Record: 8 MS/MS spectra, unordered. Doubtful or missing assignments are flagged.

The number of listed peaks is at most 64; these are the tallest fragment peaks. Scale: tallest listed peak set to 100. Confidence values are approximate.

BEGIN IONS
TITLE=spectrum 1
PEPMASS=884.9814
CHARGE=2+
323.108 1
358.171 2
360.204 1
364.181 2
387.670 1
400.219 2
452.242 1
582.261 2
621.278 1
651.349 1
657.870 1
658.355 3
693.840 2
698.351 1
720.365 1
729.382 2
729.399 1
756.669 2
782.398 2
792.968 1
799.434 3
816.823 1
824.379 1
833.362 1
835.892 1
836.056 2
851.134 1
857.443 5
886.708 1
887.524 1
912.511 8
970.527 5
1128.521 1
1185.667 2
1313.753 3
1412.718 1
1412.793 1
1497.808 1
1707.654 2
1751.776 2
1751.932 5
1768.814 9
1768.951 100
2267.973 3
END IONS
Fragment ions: y6 at 658.355, y7 +A at 729.382, y8 +Q at 857.443, y9 +L at 970.527, b4 at 358.171, b7 +VQK(hib) at 799.434, b8 +L at 912.511, b14 at 1497.808, b7-NH3 at 782.398, p at 1768.951
Sequences that fit:
#1 GQTAVQK(hib)LQAEGLSPR, probability 40%
Neutral mass: 1767.948 Da

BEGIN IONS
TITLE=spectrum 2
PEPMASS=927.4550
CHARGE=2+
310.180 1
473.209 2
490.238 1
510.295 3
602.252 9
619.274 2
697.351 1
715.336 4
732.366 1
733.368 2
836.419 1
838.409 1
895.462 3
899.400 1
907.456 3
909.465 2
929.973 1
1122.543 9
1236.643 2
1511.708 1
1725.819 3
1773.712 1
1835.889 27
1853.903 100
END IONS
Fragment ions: y2 +YK at 310.180, y4 +TV at 510.295, y6 +YY at 836.419, y7 +A at 907.456, y9 +SQ at 1122.543, y13 at 1725.819, b3 +QM(ox)K(hib) at 490.238, b4 +E at 619.274, b5 +I at 732.366, b3-NH3 at 473.209, b4-NH3 at 602.252, b5-NH3 at 715.336, p at 1853.903
Sequences that fit:
#1 QM(ox)K(hib)EISQAYYTVYK, probability 90%
Precursor mass error: +2.0 ppm; Intensity explained: 77%; Neutral mass: 1852.895 Da

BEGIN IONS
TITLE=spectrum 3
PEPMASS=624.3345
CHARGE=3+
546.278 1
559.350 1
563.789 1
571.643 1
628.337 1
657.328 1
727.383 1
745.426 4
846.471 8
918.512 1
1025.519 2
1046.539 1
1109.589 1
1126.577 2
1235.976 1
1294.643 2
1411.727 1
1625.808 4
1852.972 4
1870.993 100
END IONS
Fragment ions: y5 at 559.350, y6 +W at 745.426, y7 +T at 846.471, y9 +EA at 1046.539, b10 at 1025.519, b11 +T at 1126.577, b11++ at 563.789, b13 +WV at 1411.727, b15 +VD at 1625.808, y13-H2O++ at 727.383, b12-H2O at 1294.643, p at 1870.993
Sequences that fit:
#1 VKDGPGGK(hib)EATWVVDVK, probability 25%
#2 VK(hib)DGPGGKEATWVVDVK, probability 15%
Positional isomers that this scan does not fully resolve.
Neutral mass: 1869.982 Da

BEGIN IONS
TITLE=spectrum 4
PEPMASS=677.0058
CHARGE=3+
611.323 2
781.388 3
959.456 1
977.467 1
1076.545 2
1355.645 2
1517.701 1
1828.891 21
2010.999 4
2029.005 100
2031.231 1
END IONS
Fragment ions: y7 at 781.388, y14 at 1517.701, y16 +PK(hib) at 1828.891, b9 at 1076.545, p at 2029.005
Sequences that fit:
#1 LSPK(hib)HPESNTAGMDIFAK, probability 40%
Neutral mass: 2027.996 Da

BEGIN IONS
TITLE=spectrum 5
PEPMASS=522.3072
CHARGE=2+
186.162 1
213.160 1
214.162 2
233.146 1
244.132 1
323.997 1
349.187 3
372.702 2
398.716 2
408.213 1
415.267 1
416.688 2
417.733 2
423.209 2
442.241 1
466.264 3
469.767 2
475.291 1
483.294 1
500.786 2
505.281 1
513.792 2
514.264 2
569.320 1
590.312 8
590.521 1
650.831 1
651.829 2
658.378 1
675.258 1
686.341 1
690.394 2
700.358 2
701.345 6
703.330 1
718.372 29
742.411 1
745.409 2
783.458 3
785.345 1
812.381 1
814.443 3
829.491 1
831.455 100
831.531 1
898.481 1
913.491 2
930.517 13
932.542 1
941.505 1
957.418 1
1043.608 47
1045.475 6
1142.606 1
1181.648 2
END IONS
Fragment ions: y3 +K(hib)NK at 475.291, y4 +D at 590.312, y5 +Q at 718.372, y6 +I at 831.455, y7 +V at 930.517, b2 +LV at 213.160, b5 +IQD at 569.320, b6 +K(hib) at 783.458, y2-NH3 at 244.132, y5-H2O at 700.358, y5-NH3 at 701.345, y7-NH3 at 913.491, p-NH3++ at 513.792, p at 1043.608
Sequences that fit:
#1 LVIQDK(hib)NK, probability 90%
Precursor mass error: -2.3 ppm; Intensity explained: 76%; Neutral mass: 1042.600 Da

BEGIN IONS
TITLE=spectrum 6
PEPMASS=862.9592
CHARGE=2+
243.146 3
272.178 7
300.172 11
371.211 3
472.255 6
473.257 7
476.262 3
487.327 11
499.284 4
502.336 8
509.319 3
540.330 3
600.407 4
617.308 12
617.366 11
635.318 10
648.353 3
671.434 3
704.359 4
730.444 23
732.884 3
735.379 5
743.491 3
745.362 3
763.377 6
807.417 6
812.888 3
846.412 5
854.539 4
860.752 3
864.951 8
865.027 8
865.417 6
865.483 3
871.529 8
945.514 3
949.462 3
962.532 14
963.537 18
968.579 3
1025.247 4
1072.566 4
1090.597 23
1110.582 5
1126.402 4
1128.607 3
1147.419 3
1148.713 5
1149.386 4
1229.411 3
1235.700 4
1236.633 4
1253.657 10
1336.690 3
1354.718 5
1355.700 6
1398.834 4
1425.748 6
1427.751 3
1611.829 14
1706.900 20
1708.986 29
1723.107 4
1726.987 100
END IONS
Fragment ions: y3 +K(hib)IR at 502.336, y4 +D at 617.366, y5 +L at 730.444, y7 +TM at 962.532, y8 +Q at 1090.597, y9 +Y at 1253.657, y10 +T at 1354.718, y11 +A at 1425.748, y12 +W at 1611.829, b2 +IW at 300.172, b3 +A at 371.211, b4 +T at 472.255, b5 +Y at 635.318, b6 +Q at 763.377, y7-NH3 at 945.514, y7-NH3++ at 473.257, y8-H2O at 1072.566, y9-NH3 at 1236.633, y10-H2O at 1336.690, y11-H2O++ at 704.359, b5-H2O at 617.308, b6-H2O at 745.362, b7-H2O at 846.412, a2 at 272.178
Sequences that fit:
#1 IWATYQTMLDK(hib)IR, probability 90%
Precursor mass error: +4.1 ppm; Intensity explained: 39%; Neutral mass: 1723.904 Da

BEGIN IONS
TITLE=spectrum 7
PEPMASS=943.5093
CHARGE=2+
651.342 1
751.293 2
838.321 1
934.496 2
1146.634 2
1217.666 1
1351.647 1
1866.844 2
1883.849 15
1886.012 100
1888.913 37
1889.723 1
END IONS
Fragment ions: y9 at 1146.634, y10 +A at 1217.666, b6-H2O at 651.342, p-H2O++ at 934.496, p at 1886.012
Sequences that fit:
#1 LPEETVAQQK(hib)TLVSEK, probability 30%
#2 LPEETVAQQKTLVSEK(hib), probability 5%
Positional isomers that this scan does not fully resolve.
Neutral mass: 1885.004 Da

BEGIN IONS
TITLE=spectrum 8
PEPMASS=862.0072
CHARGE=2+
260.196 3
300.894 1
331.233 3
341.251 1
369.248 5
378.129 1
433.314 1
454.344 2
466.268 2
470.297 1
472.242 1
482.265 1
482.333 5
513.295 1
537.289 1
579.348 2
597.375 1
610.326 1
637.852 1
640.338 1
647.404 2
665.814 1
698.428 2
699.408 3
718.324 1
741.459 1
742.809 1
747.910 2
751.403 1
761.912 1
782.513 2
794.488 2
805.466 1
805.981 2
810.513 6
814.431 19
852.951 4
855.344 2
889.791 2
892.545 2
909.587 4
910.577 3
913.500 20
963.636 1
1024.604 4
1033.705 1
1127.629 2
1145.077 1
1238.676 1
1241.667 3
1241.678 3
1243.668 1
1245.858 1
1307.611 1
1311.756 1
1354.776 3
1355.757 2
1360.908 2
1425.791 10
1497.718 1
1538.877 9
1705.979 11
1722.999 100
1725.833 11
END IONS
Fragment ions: y2 +LK at 260.196, y3 +A at 331.233, y7 at 699.408, y8 +D at 814.431, y9 +V at 913.500, y10 +K(hib) at 1127.629, y11 +N at 1241.678, y12 +L at 1354.776, y13 +A at 1425.791, y14 +L at 1538.877, y15++ +A at 805.466, b4 at 369.248, b5 +L at 482.333, b7 +NK(hib) at 810.513, b8 +V at 909.587, b9 +D at 1024.604, b6-NH3 at 579.348, b8-NH3 at 892.545, a7 at 782.513, p at 1722.999
Sequences that fit:
#1 IALALNK(hib)VDGPDVALK, probability 90%
Precursor mass error: +4.1 ppm; Intensity explained: 70%; Neutral mass: 1722.000 Da

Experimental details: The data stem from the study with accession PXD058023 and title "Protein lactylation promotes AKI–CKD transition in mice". Derived from Mus musculus. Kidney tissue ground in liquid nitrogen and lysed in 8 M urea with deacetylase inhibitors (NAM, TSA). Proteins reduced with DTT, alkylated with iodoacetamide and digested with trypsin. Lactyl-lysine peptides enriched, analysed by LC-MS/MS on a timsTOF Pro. Proteins were cut into peptides with trypsin. Instrument of acquisition: timsTOF Pro. Note that fragments of known charge are reported as if singly charged.